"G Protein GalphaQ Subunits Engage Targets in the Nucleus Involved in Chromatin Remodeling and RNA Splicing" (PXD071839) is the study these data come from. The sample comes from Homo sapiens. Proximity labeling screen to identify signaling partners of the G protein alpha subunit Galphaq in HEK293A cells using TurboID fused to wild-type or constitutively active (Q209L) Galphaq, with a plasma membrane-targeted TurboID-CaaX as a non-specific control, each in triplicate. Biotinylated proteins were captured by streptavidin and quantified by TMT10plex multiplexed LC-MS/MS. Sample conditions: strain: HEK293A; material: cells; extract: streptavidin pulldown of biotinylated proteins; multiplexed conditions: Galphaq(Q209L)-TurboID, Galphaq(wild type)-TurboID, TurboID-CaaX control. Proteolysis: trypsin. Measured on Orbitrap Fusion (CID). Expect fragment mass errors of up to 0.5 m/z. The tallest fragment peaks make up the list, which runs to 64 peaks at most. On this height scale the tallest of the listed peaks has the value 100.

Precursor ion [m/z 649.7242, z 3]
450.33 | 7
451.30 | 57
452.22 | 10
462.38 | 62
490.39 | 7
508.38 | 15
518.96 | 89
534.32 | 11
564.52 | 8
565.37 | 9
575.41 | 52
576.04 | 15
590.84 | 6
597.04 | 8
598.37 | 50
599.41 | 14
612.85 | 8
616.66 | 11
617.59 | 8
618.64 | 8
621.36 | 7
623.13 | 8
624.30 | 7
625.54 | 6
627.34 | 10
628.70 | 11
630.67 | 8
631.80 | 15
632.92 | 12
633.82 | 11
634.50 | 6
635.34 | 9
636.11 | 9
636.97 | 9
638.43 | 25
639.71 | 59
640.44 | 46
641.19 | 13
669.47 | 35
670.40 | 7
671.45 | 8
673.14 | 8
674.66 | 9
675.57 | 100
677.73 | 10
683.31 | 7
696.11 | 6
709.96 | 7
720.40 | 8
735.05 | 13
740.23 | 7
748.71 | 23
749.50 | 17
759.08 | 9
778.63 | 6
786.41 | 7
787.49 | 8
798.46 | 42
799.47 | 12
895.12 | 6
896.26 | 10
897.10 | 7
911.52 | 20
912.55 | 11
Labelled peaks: 451.30 = y1+ +K[TMTpro] | 598.37 = y2+ +F | 669.47 = y3+ +A | 798.46 = y4+ +E | 911.52 = y5+ +L | 778.63 = y11++ | 786.41 = b5+ | 462.38 = b6++ +H | 518.96 = b7++ +L | 575.41 = b8++ +L | 639.71 = b9++ +E | 675.57 = b10++ +A | 452.22 = y1+ 13C | 599.41 = y2+ 13C | 670.40 = y3+ 13C | 799.47 = y4+ 13C | 912.55 = y5+ 13C
Suggested sequence: [TMTpro]-SPPSLHLLEAFK[TMTpro], confident
Mods: a TMTpro tag on the N-terminus and a TMTpro tag on K12
Calculated monoisotopic mass: 1946.1486 Da
Mass error: +1.1 ppm
Intensity explained: 56%
Cleavages seen: 8 of 11
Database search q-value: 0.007
Protein: Centriole and centriolar satellite protein OFD1 (OFD1, O75665)
Taxon: Homo sapiens
Precursor neutral mass: 1946.151 Da
Order not fixed by the main ion series: P2-L5